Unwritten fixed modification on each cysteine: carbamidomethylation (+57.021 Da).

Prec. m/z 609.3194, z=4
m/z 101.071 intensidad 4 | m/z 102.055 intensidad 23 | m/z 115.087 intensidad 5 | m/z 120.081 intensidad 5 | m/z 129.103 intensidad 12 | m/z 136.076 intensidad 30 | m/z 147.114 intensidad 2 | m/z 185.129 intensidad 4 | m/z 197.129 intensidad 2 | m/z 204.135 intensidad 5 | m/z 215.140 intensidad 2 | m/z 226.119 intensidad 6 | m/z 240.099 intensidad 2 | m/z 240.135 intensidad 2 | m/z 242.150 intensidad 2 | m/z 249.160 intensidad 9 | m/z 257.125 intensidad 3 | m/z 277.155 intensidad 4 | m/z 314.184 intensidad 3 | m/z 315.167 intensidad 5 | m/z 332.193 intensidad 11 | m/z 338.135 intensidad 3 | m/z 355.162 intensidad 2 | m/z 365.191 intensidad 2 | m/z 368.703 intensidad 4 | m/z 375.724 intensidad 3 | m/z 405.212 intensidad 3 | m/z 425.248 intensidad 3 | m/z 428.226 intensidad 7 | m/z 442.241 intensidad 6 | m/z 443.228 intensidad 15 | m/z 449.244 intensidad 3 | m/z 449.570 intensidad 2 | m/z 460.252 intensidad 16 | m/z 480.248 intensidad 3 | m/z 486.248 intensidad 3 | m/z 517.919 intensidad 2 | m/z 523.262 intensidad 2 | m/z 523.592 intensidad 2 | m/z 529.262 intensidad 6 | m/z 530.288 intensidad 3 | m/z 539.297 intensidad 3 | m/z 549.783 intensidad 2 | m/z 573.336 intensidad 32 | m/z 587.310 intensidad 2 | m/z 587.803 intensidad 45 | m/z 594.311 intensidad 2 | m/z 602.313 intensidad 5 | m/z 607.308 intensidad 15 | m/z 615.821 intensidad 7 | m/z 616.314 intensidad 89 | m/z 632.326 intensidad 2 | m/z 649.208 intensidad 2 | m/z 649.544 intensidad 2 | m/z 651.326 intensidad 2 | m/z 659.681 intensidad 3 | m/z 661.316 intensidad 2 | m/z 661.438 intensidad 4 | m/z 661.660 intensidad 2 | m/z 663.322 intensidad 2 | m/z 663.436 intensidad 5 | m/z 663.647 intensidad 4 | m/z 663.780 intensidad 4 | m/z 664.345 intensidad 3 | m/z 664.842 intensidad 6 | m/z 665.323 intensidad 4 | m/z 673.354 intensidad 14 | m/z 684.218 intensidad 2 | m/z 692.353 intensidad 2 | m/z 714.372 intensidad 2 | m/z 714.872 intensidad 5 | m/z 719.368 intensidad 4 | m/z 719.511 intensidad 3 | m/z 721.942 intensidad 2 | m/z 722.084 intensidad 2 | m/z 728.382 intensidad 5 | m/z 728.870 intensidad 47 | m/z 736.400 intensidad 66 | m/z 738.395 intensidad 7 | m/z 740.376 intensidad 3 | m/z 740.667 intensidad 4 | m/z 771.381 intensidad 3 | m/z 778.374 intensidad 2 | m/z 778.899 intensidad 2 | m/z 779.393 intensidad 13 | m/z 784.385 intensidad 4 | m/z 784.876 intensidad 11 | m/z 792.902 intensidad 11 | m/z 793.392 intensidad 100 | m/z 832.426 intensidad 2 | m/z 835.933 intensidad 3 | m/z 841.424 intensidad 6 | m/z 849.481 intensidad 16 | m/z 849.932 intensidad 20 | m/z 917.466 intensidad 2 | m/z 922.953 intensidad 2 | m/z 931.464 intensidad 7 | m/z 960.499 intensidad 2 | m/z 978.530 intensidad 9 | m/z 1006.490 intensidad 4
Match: NALRRPSYTNGPQEIYIQQGK isolated at M+1
Assignment confidence: 0.90
Formula: C106H169N33O33
Cleavages seen: 12 of 20
Precursor neutral mass: 2433.248 Da (M+1 peak)
Fragment annotation: imm Q 101.07, imm E 102.06, y1-H2O 129.10, imm Y 136.08, y1 147.11, y2 204.14, y3-H2O 314.18, y3-NH3 315.17, y3 332.19, int. PQE 355.16, y6++ 368.70, int. YIQ 405.21, y7++ 425.25, y4-H2O 442.24, b12+++ 443.23, y4 460.25, b9++ 530.29, y5 573.34, b10++ 587.31, y10++ 602.31, b11-NH3++ 607.31, b11++ 615.82, b12++ 664.35, b12++ isotope 664.84, y6-NH3 719.37, b13++ 728.38, y6 736.40, b14-NH3++ 784.39, b14++ 792.90, y7 849.48, y8 978.53

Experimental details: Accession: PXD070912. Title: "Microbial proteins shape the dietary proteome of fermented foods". Sample conditions: material: tempeh; extract: SDS lysate, S-Trap tryptic peptides. The peptides result from digestion with trypsin. Tandem mass spectra were obtained on Orbitrap Exploris 480 by means of HCD fragmentation.